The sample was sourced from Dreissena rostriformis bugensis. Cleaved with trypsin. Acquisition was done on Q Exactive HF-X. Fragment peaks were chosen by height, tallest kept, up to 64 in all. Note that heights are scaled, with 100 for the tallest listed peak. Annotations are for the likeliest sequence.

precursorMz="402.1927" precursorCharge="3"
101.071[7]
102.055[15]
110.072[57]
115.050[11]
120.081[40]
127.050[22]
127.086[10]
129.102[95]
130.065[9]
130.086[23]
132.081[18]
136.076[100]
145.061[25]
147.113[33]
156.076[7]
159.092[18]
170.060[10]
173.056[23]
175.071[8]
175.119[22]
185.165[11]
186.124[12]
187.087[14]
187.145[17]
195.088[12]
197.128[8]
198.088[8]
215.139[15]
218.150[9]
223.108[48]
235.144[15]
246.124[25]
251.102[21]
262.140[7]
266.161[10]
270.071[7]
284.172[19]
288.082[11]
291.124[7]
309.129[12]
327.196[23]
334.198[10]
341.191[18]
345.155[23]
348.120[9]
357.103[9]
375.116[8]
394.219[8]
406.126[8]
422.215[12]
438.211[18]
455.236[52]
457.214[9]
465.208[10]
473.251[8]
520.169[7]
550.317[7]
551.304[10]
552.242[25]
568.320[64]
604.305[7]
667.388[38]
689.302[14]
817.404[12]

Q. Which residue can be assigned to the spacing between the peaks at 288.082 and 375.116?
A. The interval measures 87.034 and matches serine (S), residue mass 87.032.

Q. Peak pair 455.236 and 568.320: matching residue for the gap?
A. Gap: 113.084 | Match: leucine or isoleucine (L/I) | Residue mass: 113.084

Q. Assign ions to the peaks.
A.
ion	m/z
imm(Y)	136.08
y1-H2O	129.10
y5	568.32
imm(H)	110.07
y4	455.24
SY-CO internal	223.11
y6	667.39
y1	147.11
a2	145.06
b2	173.06
y1-NH3	130.09
SY internal	251.10
y2	284.17
y4-NH3	438.21
y3	341.19
GH internal	195.09
INGH internal	422.22
NGH internal	309.13
b3	288.08
y2-H2O	266.16
y6^2	334.20
b4-H2O	357.10
b4	375.12
b3-H2O	270.07
b5-H2O	520.17

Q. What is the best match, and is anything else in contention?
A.
* DGDSYVINGHK (confident)